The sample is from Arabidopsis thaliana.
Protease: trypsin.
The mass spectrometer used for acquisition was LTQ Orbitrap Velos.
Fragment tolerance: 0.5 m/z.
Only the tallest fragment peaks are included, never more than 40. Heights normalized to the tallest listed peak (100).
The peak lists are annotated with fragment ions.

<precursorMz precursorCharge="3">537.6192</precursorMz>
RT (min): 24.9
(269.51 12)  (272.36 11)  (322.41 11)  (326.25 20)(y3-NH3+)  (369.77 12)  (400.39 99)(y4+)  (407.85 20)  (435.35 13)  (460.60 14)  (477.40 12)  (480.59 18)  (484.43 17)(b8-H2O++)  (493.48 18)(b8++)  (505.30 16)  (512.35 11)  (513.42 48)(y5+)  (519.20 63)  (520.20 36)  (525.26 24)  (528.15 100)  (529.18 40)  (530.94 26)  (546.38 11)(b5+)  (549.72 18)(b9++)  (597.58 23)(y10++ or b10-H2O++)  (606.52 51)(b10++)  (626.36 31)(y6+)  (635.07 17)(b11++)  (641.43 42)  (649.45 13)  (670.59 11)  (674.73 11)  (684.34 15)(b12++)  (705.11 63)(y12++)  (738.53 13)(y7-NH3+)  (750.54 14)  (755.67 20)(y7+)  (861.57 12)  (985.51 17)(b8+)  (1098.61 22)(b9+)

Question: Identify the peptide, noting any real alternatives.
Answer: {"SDNTKFYEILGVPK": "99%"}

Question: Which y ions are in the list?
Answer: y4, y5, y6, y7 and y12.